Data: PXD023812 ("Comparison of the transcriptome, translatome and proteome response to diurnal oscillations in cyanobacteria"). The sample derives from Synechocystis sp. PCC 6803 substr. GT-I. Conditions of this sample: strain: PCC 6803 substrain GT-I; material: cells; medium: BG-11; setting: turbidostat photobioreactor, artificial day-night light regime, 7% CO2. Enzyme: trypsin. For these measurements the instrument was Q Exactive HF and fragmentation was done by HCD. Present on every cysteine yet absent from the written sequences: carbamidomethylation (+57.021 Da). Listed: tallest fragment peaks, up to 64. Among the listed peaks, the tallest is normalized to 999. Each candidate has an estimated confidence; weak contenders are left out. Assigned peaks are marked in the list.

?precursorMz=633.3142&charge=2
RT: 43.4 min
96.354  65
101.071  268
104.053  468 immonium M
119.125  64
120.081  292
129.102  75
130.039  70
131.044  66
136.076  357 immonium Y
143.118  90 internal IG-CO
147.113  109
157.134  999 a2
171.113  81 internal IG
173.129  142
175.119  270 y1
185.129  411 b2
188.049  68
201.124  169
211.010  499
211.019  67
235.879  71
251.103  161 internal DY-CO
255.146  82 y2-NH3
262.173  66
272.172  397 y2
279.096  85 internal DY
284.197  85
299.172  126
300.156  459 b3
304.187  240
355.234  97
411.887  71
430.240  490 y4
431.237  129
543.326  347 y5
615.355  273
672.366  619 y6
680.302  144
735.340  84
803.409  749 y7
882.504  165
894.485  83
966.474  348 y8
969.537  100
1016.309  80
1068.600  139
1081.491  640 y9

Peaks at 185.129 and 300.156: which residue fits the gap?
The step is 115.027; aspartate (D) has residue mass 115.027 and matches it.

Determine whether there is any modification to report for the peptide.
No reportable modification.

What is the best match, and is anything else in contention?
ALDYMEIGTPR (99%)